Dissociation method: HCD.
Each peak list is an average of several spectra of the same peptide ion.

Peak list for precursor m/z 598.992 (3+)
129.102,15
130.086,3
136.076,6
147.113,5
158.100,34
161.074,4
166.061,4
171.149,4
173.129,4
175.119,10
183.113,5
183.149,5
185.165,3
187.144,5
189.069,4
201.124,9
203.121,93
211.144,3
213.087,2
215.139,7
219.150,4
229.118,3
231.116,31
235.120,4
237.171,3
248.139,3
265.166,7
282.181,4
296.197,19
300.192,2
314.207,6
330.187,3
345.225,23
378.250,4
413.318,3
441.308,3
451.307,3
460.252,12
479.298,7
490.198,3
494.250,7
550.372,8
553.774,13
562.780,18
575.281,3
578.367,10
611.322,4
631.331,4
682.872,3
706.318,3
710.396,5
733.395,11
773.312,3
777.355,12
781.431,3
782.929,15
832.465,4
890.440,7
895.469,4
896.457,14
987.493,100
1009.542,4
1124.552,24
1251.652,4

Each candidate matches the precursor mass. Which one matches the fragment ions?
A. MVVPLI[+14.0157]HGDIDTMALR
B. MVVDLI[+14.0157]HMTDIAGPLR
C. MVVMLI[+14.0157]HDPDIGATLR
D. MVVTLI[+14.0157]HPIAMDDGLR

D fits best. Matched b and y fragment ions: 6 for A, 6 for B, 7 for C and 18 for D.

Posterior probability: 0.99
Assignments:
- 173.129: int(VT-CO)
- 175.119: y1
- 183.113: int(VT-H2O)
- 183.149: int(PI-CO)
- 187.144: int(TL-CO)
- 201.124: int(VT)
- 203.121: a2
- 211.144: int(PI)
- 215.139: int(TL)
- 231.116: b2
- 235.120: int(HP)
- 237.171: int(I[+14.0157]H-CO)
- 265.166: int(I[+14.0157]H)
- 282.181: int(PIA)
- 296.197: int(VTL-H2O)
- 300.192: int(VVT)
- 314.207: int(VTL)
- 330.187: b3
- 345.225: y3
- 378.250: int(LI[+14.0157]H)
- 441.308: int(VTLI[+14.0157])
- 460.252: y4
- 479.298: int(TLI[+14.0157]H)
- 494.250: y9++
- 553.774: y10-H2O++
- 562.780: y10++
- 575.281: y5
- 682.872: y12++
- 706.318: y6
- 733.395: y13++
- 777.355: y7
- 782.929: y14++
- 832.465: y15++
- 890.440: y8
- 987.493: y9
- 1124.552: y10
- 1251.652: y11